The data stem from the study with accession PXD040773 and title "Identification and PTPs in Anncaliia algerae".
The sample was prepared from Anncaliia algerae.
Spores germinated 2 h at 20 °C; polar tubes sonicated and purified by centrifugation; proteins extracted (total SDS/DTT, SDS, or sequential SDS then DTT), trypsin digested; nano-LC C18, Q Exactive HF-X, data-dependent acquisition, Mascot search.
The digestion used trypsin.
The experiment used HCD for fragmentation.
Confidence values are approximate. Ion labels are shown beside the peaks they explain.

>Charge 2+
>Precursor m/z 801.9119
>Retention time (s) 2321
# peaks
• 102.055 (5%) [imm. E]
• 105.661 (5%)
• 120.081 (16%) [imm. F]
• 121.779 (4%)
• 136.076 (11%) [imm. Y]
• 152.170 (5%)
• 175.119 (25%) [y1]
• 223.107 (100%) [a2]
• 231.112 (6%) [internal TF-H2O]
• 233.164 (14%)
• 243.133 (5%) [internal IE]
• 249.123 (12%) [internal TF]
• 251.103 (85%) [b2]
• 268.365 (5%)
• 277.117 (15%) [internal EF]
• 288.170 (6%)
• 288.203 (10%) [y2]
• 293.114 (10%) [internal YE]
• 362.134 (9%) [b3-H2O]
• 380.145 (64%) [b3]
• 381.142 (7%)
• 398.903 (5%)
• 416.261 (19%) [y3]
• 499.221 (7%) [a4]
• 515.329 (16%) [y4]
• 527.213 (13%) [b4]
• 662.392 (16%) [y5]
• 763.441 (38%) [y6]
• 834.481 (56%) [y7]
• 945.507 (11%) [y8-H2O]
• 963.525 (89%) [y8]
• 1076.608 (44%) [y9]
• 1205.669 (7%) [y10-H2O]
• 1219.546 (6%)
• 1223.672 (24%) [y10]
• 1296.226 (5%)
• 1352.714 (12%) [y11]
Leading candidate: SYEFIEATFVQLR
Certainty: confident, 99%
Not ruled out: none close
PTMs: none
Formula: C75H111N17O22
Taxon: Anncaliia algerae
Measured neutral mass: 1601.809 Da